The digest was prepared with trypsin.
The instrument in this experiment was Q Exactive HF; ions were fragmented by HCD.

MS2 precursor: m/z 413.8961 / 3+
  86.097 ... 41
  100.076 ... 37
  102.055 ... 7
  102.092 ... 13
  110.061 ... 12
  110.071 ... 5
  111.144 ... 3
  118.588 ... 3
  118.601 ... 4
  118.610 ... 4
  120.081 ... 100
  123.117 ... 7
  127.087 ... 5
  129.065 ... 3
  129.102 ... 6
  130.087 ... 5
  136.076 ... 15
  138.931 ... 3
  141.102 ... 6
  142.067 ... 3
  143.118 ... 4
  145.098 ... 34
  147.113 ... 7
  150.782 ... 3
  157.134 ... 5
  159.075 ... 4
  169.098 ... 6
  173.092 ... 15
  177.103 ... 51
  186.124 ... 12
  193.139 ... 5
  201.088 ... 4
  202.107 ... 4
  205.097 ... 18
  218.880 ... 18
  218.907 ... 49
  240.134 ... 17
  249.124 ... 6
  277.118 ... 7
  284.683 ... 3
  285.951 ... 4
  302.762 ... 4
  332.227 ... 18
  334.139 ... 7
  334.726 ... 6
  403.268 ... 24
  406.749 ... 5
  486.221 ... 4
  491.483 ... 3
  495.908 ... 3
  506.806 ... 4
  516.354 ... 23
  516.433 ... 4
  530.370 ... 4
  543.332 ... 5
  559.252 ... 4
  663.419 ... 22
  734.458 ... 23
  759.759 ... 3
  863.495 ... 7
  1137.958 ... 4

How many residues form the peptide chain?
Length: 11 residues.

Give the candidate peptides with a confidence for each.
ATGFEAFLAK(cam)K (fairly confident, 90%)

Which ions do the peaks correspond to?
immonium L/I: 86.10
immonium E: 102.06
immonium F: 120.08
y1-18: 129.10
y1-17: 130.09
a2: 145.10
y1: 147.11
int TG: 159.08
b2: 173.09
int GF-28: 177.10
int EA: 201.09
int GF: 205.10
int FE-28: 249.12
int FE: 277.12
y2: 332.23
int GFE: 334.14
y3: 403.27
y4: 516.35
b6-18: 559.25
y5: 663.42
y6: 734.46
y7: 863.50